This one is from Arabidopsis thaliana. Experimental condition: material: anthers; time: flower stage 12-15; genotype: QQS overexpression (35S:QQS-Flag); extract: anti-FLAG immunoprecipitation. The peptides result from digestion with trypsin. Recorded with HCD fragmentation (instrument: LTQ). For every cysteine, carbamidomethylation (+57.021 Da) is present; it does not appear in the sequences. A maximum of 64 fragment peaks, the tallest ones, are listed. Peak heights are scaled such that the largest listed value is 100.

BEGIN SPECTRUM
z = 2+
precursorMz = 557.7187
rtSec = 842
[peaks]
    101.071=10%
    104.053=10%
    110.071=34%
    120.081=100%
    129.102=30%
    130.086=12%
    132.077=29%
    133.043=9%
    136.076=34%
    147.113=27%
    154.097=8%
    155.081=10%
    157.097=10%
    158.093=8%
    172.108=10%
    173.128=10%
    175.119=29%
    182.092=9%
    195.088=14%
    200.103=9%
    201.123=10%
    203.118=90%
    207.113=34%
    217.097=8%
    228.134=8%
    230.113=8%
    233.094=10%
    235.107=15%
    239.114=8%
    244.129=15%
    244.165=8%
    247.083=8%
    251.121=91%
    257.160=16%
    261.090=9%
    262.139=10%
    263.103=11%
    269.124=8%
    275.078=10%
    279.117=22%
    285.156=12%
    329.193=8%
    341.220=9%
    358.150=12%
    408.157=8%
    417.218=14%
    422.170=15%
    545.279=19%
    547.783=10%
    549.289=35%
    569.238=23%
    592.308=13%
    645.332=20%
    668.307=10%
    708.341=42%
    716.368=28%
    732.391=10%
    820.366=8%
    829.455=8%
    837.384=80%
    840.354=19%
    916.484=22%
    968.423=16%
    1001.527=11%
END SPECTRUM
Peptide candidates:
#1 NCGDVFCDK | near certain
Error: +0.8 ppm | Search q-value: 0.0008 | Observed mass: 1113.423 Da | Stretches of unproven order: N1-C2, G3-D4
Fragment ions:
imm. F 120.081
y1-H2O 129.102
y1-NH3 130.086
imm. C(cam) 133.043
y1 147.113
y2-H2O 244.129
a2 247.083
y2 262.139
b2 275.078
y3 422.170
y4 569.238
y5 668.307
y7 840.354
Looks chimeric with: FMEYQNQR (2+), giving y1 175.119, b2 279.117, b3 408.157, y3 417.218, y4 545.279, y5 708.341, y6 837.384, y7 968.423